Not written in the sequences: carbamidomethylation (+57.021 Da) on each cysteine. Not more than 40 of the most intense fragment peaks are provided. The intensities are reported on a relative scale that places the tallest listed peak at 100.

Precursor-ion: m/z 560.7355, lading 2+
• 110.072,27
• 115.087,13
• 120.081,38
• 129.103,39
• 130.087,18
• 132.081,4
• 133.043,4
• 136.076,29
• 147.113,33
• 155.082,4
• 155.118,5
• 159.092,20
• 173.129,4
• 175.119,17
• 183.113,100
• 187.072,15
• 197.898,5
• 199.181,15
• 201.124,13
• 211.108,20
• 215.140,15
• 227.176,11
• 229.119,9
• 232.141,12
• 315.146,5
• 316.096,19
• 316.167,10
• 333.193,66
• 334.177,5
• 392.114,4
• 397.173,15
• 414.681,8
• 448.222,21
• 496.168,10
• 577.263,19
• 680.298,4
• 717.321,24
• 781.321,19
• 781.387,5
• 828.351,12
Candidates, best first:
- [Gln->pyro-Glu]-QVEGM[Oxidation]EDWK - 0.99
Mods: cyclisation to pyroglutamate on the N-terminus and oxidation on M5
Chemical formula: C48H69N11O18S
Monoisotopic mass: 1119.4543 Da
Intensity explained: 62%
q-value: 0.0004
From protein: Zinc-alpha-2-glycoprotein (AZGP1, P25311)
Species: Homo sapiens
Fragment matches: a2 = 183.113, y2 = 333.193, y1-H2O = 129.103, y1 = 147.113, y6-CH4SO = 717.321, y3 = 448.222, b2 = 211.108, imm(W) = 159.092, y4 = 577.263, y6 = 781.321, y1-NH3 = 130.087, int(EG) = 187.072, b4 = 397.173, int(VE-CO) = 201.124, y2-NH3 = 316.167, int(VE) = 229.119, int(M[Oxidation]ED) = 392.114

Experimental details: This sample is of Homo sapiens origin. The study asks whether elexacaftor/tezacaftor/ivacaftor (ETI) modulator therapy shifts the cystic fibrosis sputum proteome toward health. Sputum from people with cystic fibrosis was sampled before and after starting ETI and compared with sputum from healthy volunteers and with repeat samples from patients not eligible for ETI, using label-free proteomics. Sample details: material: sputum. Proteolysis was carried out with trypsin. The peptides were measured on Q Exactive HF.